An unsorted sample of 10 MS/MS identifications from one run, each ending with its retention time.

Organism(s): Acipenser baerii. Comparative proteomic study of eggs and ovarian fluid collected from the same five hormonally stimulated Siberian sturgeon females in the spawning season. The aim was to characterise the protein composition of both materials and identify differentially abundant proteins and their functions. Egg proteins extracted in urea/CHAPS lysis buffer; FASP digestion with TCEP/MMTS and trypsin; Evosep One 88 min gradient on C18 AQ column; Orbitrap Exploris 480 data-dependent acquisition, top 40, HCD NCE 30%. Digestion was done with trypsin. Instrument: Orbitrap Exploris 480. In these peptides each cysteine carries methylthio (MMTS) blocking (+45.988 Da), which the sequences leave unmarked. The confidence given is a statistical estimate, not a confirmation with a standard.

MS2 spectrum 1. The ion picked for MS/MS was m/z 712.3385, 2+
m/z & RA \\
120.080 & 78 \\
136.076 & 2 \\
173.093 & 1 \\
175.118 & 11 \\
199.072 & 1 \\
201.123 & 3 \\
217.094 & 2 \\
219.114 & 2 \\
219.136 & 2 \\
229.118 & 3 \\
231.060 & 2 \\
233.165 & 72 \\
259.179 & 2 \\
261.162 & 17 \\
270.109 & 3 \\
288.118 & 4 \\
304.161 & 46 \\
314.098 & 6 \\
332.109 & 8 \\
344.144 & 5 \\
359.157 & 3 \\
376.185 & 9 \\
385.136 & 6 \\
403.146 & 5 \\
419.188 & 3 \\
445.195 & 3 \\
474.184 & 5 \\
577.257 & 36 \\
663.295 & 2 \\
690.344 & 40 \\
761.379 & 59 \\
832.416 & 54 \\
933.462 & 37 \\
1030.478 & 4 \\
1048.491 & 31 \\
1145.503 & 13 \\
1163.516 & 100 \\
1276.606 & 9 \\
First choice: FLDDTAALSADER (99%)
Assignments: 120.080 is Imm-F, 173.093 is internal TA, 175.118 is y1, 201.123 is internal LS, 229.118 is internal LD, 231.060 is internal DD, 233.165 is a2, 261.162 is b2, 270.109 is internal DTA-18, 288.118 is internal DTA, 304.161 is y2, 314.098 is internal DDT-18, 332.109 is internal DDT, 344.144 is internal LDD, 359.157 is internal DTAA, 376.185 is b3, 403.146 is internal DDTA, 419.188 is y3, 445.195 is internal LDDT, 577.257 is y5, 663.295 is b6, 690.344 is y6, 761.379 is y7, 832.416 is y8, 933.462 is y9, 1030.478 is y10-18, 1048.491 is y10, 1145.503 is y11-18, 1163.516 is y11, 1276.606 is y12
Elution time: 40.5 minutes

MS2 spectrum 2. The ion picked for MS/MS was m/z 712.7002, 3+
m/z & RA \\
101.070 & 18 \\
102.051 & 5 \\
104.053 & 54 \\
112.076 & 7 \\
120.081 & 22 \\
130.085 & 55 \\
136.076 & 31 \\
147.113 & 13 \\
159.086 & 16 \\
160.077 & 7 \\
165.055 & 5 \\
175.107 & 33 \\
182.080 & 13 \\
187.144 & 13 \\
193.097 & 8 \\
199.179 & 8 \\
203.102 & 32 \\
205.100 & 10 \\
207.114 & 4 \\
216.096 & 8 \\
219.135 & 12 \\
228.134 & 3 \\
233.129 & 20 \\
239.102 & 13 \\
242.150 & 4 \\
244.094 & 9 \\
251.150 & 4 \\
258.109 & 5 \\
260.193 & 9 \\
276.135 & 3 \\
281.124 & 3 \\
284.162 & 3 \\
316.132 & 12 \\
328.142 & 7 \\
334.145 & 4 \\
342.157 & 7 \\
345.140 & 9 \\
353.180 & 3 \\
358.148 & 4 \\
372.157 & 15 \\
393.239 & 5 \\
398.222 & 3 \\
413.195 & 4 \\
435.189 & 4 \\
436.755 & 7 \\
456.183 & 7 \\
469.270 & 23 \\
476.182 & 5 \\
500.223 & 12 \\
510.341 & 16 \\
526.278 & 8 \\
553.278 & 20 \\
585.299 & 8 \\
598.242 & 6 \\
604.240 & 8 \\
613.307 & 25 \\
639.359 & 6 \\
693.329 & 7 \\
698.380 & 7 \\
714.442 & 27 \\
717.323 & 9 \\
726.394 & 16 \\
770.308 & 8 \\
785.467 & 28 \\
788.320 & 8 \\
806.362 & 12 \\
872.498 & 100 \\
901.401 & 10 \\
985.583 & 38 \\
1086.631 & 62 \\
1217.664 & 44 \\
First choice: TTMTNEQLMTISAGFHLLK (99%)
Assignments: 101.070 is Imm-Q, 104.053 is Imm-M, 120.081 is Imm-F, 130.085 is y1-17, 147.113 is y1, 175.107 is a2, 187.144 is y3(2+), 203.102 is b2, 216.096 is internal TN, 242.150 is internal QL, 244.094 is internal NE, 251.150 is internal HL, 258.109 is internal EQ, 260.193 is y2, 276.135 is internal AGF, 316.132 is b3-18, 334.145 is b3, 342.157 is internal GFH, 345.140 is internal TNE, 393.239 is y7(2+), 398.222 is internal FHL, 413.195 is internal AGFH, 435.189 is b4, 436.755 is y8(2+), 476.182 is internal MTNE, 510.341 is y4, 714.442 is y6, 785.467 is y7, 788.320 is b7-18, 872.498 is y8, 901.401 is b8-18, 985.583 is y9, 1086.631 is y10, 1217.664 is y11
Elution time: 73.2 minutes

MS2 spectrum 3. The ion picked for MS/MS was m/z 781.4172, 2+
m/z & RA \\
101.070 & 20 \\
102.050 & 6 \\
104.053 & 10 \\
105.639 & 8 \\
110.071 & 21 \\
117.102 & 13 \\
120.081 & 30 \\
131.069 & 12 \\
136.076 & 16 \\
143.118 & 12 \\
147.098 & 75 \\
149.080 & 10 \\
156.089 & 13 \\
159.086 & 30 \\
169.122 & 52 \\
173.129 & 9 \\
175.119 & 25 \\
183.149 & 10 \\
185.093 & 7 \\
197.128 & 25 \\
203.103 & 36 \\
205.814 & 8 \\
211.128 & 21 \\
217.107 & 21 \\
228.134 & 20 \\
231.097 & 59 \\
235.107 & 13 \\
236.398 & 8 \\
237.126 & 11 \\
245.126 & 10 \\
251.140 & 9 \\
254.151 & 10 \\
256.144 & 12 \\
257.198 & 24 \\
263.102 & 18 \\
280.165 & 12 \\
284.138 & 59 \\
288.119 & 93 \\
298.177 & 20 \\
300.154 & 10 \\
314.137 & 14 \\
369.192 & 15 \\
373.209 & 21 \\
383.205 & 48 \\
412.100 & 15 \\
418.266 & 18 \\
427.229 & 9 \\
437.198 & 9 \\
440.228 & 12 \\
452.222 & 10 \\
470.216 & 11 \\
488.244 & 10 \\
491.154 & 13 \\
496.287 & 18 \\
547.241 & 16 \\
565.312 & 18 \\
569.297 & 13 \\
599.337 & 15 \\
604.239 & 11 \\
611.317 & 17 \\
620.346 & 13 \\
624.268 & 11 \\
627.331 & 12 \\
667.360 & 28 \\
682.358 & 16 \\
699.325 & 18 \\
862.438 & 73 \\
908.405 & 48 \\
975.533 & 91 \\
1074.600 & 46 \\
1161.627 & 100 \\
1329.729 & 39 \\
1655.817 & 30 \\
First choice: TEGLSVLNQAMSAIK (99%)
Assignments: 101.070 is Imm-Q, 104.053 is Imm-M, 203.103 is a2, 231.097 is b2, 288.119 is b3, 300.154 is internal EGL, 418.266 is y4, 427.229 is internal LNQA, 470.216 is b5-18, 488.244 is b5, 569.297 is b6-18, 620.346 is y6, 862.438 is y8, 975.533 is y9, 1074.600 is y10, 1161.627 is y11
Elution time: 72.2 minutes

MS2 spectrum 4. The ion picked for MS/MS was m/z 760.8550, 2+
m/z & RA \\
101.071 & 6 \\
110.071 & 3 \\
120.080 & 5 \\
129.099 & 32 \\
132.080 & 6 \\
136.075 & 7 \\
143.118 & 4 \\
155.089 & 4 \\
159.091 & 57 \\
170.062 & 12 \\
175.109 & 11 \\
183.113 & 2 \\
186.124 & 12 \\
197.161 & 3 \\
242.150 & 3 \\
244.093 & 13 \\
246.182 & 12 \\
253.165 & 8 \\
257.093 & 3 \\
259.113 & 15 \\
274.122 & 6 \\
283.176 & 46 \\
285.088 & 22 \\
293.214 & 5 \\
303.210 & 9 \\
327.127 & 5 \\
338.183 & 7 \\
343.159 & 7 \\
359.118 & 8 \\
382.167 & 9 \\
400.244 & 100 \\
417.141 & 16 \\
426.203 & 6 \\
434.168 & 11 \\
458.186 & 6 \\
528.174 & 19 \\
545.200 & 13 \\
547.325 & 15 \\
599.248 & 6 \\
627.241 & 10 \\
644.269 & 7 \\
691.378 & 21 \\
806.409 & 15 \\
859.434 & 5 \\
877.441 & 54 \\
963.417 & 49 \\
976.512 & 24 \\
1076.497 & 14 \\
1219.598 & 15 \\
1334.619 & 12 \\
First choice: WDDQVADGSFPGKV (99%)
Assignments: 101.071 is Imm-Q, 120.080 is Imm-F, 159.091 is Imm-W, 186.124 is internal GK, 244.093 is internal DQ, 246.182 is y2, 274.122 is a2, 283.176 is internal PGK, 343.159 is internal DQV, 359.118 is internal DDQ, 417.141 is b3, 458.186 is internal DDQV, 528.174 is b4-17, 545.200 is b4, 547.325 is y5, 627.241 is b5-17, 644.269 is b5, 691.378 is y7, 806.409 is y8, 859.434 is y9-18, 877.441 is y9, 976.512 is y10, 1219.598 is y12, 1334.619 is y13
Elution time: 48.9 minutes

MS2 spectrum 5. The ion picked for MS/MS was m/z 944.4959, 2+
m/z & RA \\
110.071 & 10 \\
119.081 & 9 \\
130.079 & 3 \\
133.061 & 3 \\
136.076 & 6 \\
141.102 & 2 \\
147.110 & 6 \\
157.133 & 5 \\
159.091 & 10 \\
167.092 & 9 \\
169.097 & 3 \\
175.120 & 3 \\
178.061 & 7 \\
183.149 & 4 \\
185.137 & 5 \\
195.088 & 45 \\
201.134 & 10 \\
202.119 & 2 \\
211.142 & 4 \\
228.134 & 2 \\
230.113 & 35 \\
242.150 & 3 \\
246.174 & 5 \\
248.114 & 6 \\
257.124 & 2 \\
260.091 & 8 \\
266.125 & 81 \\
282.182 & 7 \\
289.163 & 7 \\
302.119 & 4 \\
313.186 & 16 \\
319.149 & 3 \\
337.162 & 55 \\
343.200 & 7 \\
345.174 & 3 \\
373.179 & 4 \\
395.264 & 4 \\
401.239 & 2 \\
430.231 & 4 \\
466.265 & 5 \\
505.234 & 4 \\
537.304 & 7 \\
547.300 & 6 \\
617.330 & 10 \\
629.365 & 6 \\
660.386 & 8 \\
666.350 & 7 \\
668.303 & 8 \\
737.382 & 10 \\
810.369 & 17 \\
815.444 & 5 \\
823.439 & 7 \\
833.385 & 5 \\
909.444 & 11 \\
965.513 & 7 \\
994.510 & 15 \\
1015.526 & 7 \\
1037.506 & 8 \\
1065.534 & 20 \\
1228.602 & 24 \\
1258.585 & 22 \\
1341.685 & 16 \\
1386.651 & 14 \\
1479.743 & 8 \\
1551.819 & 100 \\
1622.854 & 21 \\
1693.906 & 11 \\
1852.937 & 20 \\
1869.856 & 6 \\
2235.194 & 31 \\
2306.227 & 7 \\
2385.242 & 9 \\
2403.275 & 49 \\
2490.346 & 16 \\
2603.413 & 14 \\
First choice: GHAAPILYAAWAEAGYVK (99%)
Assignments: 110.071 is Imm-H, 136.076 is Imm-Y, 141.102 is internal AP-28, 147.110 is y1, 159.091 is Imm-W, 167.092 is a2, 169.097 is internal AP, 183.149 is internal PI-28, 195.088 is b2, 211.142 is internal PI, 248.114 is b3-18, 266.125 is b3, 282.182 is internal API, 319.149 is b4-18, 337.162 is b4, 395.264 is internal APIL, 466.265 is y4, 537.304 is y5, 547.300 is b6, 629.365 is internal PILYAA, 660.386 is b7, 666.350 is y6, 737.382 is y7, 823.439 is b8, 965.513 is b10, 994.510 is y9, 1065.534 is y10, 1228.602 is y11, 1341.685 is y12, 1479.743 is b15, 1551.819 is y14, 1622.854 is y15, 1693.906 is y16
Another precursor seems to contribute: SDGLQQGYQVAAYTDNR, charge 2, m/z 943.44; its peaks: 175.120 is y1, 289.163 is y2, 505.234 is y4, 668.303 is y5, 810.369 is y7, 909.444 is y8, 1037.506 is y9
Elution time: 66.5 minutes

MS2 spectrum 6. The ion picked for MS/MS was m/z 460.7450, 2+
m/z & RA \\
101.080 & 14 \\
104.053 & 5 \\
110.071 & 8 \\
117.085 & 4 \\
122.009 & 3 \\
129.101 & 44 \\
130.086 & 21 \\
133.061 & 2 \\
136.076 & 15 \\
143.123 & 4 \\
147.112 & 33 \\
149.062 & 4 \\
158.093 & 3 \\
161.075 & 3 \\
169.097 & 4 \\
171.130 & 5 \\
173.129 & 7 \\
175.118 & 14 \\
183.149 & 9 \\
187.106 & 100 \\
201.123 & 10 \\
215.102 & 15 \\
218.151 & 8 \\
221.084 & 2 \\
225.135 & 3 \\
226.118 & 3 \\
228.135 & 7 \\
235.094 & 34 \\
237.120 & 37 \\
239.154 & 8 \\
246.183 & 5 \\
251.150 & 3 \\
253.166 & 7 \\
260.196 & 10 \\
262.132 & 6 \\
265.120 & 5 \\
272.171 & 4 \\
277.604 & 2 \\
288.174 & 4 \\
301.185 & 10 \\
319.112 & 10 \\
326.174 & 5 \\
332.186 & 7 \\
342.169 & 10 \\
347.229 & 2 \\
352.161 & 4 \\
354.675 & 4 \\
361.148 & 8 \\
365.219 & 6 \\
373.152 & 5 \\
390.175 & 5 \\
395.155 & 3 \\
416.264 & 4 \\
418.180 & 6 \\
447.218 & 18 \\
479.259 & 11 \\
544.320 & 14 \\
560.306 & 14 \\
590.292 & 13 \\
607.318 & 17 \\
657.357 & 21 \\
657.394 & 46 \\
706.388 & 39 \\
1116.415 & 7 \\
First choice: DVVQNFAK (99%)
Assignments: 129.101 is y1-18, 130.086 is y1-17, 147.112 is y1, 187.106 is a2, 201.123 is y2-17, 215.102 is b2, 218.151 is y2, 365.219 is y3, 390.175 is internal QNF, 479.259 is y4, 590.292 is y5-17, 607.318 is y5, 706.388 is y6
Elution time: 26.5 minutes

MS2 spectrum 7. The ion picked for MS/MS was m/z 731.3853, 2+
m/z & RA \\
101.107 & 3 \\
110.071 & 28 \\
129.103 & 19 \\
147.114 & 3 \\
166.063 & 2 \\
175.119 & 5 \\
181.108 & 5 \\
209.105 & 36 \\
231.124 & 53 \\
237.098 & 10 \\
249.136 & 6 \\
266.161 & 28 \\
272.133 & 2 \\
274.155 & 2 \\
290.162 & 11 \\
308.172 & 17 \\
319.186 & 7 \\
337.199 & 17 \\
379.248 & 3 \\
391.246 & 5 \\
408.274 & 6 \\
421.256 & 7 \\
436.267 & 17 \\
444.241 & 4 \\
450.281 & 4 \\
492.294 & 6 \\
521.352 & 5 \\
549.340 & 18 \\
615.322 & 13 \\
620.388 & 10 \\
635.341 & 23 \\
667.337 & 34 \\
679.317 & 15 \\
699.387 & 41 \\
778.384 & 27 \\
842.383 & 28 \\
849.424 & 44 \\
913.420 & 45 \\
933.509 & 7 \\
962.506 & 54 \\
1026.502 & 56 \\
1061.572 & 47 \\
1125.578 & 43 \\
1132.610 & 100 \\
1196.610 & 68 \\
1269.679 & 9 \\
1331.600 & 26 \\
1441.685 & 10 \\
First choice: KHAVLAYGSM(+15.99)VNR (99%)
Assignments: 101.107 is a1, 110.071 is Imm-H, 175.119 is y1, 249.136 is b2-17, 266.161 is b2, 272.133 is y2-17, 308.172 is internal HAV, 319.186 is b3-18, 337.199 is b3, 408.274 is a4, 421.256 is internal HAVL, 436.267 is b4, 615.322 is y6-64, 620.388 is b6, 635.341 is y12-64(2+), 667.337 is y12(2+), 679.317 is y6, 699.387 is p-64(2+), 778.384 is y7-64, 842.383 is y7, 849.424 is y8-64, 913.420 is y8, 962.506 is y9-64, 1026.502 is y9, 1061.572 is y10-64, 1125.578 is y10, 1132.610 is y11-64, 1196.610 is y11, 1269.679 is y12-64
Elution time: 10.4 minutes

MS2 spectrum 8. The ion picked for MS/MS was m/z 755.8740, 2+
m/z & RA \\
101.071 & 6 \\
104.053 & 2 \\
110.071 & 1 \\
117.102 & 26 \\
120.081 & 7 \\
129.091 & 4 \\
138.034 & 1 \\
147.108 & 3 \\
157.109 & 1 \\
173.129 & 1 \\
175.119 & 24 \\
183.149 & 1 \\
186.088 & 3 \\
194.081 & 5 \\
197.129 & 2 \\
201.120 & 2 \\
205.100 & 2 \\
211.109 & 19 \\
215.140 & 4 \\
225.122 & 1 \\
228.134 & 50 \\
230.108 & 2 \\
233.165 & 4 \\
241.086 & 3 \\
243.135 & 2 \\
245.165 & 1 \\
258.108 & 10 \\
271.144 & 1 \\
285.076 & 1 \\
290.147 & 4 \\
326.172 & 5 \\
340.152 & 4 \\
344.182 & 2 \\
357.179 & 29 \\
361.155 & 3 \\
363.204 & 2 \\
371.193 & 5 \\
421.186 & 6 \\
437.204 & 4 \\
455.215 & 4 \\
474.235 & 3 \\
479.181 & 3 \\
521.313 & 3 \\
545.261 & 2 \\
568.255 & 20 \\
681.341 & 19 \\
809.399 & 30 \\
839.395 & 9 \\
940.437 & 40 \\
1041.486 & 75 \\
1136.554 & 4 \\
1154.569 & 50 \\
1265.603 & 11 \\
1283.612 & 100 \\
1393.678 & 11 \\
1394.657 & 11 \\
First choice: VQELTMQLFMDR (99%)
Assignments: 101.071 is Imm-Q, 104.053 is Imm-M, 120.081 is Imm-F, 157.109 is y1-18, 175.119 is y1, 197.129 is internal LT-18, 211.109 is b2-17, 215.140 is internal LT, 225.122 is internal EL-18, 228.134 is b2, 243.135 is internal EL, 258.108 is internal QE, 290.147 is y2, 326.172 is internal ELT-18, 340.152 is b3-17, 344.182 is internal ELT, 357.179 is b3, 361.155 is internal TMQ, 371.193 is internal QEL, 421.186 is y3, 474.235 is internal LTMQ, 568.255 is y4, 681.341 is y5, 809.399 is y6, 940.437 is y7, 1041.486 is y8, 1136.554 is y9-18, 1154.569 is y9, 1265.603 is y10-18, 1283.612 is y10
Elution time: 70.7 minutes

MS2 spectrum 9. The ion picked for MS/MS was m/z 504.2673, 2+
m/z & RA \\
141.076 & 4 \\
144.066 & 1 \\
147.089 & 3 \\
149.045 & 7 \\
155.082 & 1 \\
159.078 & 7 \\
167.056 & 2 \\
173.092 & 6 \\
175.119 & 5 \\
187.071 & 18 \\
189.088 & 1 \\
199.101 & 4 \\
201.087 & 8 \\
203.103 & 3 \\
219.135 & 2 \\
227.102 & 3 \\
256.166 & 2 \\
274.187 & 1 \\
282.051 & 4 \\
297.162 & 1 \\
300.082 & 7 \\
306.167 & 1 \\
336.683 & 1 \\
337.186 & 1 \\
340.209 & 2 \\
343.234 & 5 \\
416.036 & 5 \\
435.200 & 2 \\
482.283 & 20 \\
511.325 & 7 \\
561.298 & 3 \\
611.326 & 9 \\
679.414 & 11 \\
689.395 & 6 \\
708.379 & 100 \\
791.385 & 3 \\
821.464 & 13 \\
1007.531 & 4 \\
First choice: GELPEHAVR (99%)
Assignments: 159.078 is a2, 175.119 is y1, 187.071 is b2, 227.102 is internal PE, 274.187 is y2, 297.162 is y5-18(2+), 306.167 is y5(2+), 435.200 is internal PEHA, 482.283 is y4, 611.326 is y5, 708.379 is y6, 821.464 is y7, 1007.531 is p
Elution time: 8.6 minutes

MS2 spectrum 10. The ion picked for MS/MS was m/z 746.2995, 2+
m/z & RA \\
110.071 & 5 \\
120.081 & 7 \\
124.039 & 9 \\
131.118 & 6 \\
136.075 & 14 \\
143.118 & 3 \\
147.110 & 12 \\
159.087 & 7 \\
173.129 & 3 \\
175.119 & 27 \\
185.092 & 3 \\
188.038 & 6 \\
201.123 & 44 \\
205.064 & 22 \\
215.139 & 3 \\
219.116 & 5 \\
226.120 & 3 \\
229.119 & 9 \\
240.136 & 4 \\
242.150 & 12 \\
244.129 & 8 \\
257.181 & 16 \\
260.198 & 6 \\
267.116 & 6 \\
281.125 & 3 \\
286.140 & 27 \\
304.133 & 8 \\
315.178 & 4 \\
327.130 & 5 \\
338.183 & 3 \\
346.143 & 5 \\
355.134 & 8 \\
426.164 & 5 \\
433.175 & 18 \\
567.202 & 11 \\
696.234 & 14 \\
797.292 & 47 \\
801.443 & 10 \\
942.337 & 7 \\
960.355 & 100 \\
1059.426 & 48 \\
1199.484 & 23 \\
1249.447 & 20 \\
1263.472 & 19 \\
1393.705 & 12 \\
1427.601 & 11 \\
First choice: DIGM(+15.99)VYTEQCDR (99%)
Assignments: 136.075 is Imm-Y, 175.119 is y1, 201.123 is a2, 205.064 is internal GM(+15.99), 229.119 is b2, 286.140 is b3, 304.133 is internal GM(+15.99)V, 433.175 is b4, 567.202 is y4, 797.292 is y6, 942.337 is y7-18, 960.355 is y7, 1059.426 is y8, 1199.484 is y10-64, 1263.472 is y10
Elution time: 44.5 minutes